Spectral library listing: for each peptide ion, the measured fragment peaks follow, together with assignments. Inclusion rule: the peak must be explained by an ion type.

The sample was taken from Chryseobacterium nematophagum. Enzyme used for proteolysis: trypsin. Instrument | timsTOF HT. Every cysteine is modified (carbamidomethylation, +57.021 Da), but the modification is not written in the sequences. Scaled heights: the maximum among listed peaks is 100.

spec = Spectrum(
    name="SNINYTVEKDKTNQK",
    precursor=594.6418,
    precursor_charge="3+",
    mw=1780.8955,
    peaks=[(361.151, 4, "internal NYT-H2O"), (379.159, 3, "internal NYT"), (490.263, 7, "y4"), (493.227, 3, "internal YTVE"), (586.812, 6, "y10-H2O++"), (618.359, 11, "y5"), (668.351, 5, "y11-H2O++"), (668.848, 7, "y11-NH3++"), (715.368, 5, "y6-H2O"), (725.366, 15, "y12-H2O++"), (782.411, 8, "y13-NH3++"), (839.428, 3, "y14-NH3++"), (861.479, 14, "y7"), (973.497, 3, "y8-NH3"), (990.525, 11, "y8"), (1072.573, 3, "y9-NH3"), (1089.595, 29, "y9"), (1190.633, 6, "y10"), (1353.704, 46, "y11"), (1450.720, 28, "y12-NH3"), (1467.750, 100, "y12"), (1562.817, 10, "y13-H2O"), (1580.829, 79, "y13"), (1677.835, 4, "y14-NH3"), (1694.871, 11, "y14"), (1781.906, 11, "prec")]
)
Estimated confidence: near certain, 99%